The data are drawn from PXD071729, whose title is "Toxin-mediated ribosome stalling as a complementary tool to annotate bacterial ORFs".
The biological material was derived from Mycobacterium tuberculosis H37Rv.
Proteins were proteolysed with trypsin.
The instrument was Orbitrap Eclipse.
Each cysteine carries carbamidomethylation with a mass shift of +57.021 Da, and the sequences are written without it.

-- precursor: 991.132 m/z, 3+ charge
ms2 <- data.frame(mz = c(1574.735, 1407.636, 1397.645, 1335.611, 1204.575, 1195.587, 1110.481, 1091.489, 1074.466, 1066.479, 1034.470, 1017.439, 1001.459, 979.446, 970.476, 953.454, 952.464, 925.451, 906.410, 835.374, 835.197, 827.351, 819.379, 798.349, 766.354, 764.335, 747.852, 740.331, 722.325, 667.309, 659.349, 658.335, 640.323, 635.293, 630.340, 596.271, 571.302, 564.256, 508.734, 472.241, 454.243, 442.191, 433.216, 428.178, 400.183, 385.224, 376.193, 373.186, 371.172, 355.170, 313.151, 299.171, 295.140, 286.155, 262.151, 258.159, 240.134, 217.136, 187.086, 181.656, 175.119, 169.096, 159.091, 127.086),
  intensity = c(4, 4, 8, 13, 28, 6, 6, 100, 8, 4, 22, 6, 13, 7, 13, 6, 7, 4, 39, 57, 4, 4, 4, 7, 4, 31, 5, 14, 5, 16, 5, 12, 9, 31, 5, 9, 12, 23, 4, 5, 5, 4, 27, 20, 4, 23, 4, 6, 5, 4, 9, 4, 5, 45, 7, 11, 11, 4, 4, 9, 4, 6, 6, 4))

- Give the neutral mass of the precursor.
  2970.374 Da [(m/z − 1.00728) × 3].

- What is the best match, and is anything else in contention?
  VWVWSPTNPGASDPAAMIGQAAEAMGNSR
Reliability: 0.99
Also possible: -

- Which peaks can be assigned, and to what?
  y1 at 175.119 | y2 at 262.151 | y3 at 376.193 | y4 at 433.216 | y5 at 564.256 | y6 at 635.293 | y7 at 764.335 | y8 at 835.374 | y9 at 906.410 | y10 at 1034.470 | y11 at 1091.489 | y12 at 1204.575 | y13 at 1335.611 | y16 at 1574.735 | y21++ at 1001.459 | b2 at 286.155 | b3 at 385.224 | b4 at 571.302 | b5 at 658.335 | b8 at 970.476 | b11 at 1195.587 | b13 at 1397.645 | y10-NH3 at 1017.439 | y10-H2O++ at 508.734 | y11-NH3 at 1074.466 | b5-H2O at 640.323 | b8-H2O at 952.464 | b8-NH3 at 953.454 | a2 at 258.159 | a5 at 630.340 | internal-PA at 169.096 | internal-PAA at 240.134 | internal-PTN-H2O at 295.140 | internal-IGQ at 299.171 | internal-PTN at 313.151 | internal-WSP at 371.172 | internal-VWS at 373.186 | internal-SPTN at 400.183 | internal-PGASD at 428.178 | W immonium at 159.091